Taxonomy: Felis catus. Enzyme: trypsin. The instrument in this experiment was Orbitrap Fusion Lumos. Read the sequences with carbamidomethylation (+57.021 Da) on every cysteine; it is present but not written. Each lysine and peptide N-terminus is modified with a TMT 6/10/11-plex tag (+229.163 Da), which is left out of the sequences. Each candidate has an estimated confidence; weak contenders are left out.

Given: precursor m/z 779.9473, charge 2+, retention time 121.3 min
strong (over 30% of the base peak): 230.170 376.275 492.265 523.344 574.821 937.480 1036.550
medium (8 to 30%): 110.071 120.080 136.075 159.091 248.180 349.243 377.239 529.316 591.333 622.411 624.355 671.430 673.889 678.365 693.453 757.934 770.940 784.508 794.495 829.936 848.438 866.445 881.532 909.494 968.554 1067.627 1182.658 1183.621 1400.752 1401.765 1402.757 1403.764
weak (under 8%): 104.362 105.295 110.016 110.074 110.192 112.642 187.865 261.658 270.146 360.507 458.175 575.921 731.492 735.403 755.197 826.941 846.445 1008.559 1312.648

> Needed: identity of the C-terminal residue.
Lysine, symbol K.

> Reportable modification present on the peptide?
None.

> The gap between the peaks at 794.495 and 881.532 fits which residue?
The two peaks differ by 87.037; this matches serine (S), residue mass 87.032.

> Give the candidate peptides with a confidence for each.
FDVSSTAVFK (prob. 99%)

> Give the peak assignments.
120.080 is imm(F); 230.170 is cleaved tag; 349.243 is a1; 376.275 is y1; 377.239 is b1; 492.265 is b2; 523.344 is y2; 591.333 is b3; 622.411 is y3; 678.365 is b4; 693.453 is y4; 770.940 is prec-18(2+); 794.495 is y5; 848.438 is b6-18; 866.445 is b6; 881.532 is y6; 937.480 is b7; 968.554 is y7; 1008.559 is a8; 1036.550 is b8; 1067.627 is y8; 1182.658 is y9; 1183.621 is b9

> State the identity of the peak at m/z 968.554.
For m/z 968.554, the assignment is y7: the last 7 residues (SSTAVFK), charge 1+.

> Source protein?
PH domain-containing protein (NIBAN2, A0ABI7ZUD5), residues 456 to 465.